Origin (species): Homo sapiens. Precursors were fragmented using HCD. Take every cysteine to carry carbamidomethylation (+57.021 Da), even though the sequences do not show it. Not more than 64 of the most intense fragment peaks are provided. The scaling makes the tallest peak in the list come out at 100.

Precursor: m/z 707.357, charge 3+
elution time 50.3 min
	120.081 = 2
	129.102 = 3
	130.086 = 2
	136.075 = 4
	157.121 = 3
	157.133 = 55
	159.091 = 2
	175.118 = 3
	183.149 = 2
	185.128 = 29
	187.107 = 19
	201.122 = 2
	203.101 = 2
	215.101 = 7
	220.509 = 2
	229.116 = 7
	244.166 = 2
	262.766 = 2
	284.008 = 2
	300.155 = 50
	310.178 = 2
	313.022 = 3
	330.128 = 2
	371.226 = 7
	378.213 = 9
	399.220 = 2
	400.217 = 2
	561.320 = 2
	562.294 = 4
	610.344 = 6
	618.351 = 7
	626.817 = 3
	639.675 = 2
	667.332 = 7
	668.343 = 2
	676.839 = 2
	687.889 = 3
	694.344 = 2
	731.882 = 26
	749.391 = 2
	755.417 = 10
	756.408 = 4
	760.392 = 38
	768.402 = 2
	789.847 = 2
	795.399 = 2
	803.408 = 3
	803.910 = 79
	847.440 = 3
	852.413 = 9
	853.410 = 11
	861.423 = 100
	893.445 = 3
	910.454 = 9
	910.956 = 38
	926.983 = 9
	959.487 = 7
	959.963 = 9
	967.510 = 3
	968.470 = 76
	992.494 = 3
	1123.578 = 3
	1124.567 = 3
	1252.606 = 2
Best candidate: ALDVDSGPLEN[Deamidated]VYESIREL
Certainty: 0.90
Intensity explained: 74%
Protein: Lck-interacting transmembrane adapter 1 (LIME1, Q9H400)
Protein positions: 242-260
Stretches of unproven order: A1-L2, P8-L9, N11-L19
What each peak is: 1123.578 y9, 562.294 y9^2, 1252.606 y10 +E, 626.817 y10^2, 731.882 y12^2 +PL, 760.392 y13^2 +G, 803.910 y14^2 +S, 861.423 y15^2 +D, 910.956 y16^2 +V, 968.470 y17^2 +D, 185.128 b2 +AL, 300.155 b3 +D, 399.220 b4 +V, 400.217 y3-NH3, 795.399 y14-NH3^2, 852.413 y15-H2O^2, 959.963 y17-NH3^2, 157.133 a2, 136.075 Imm-Y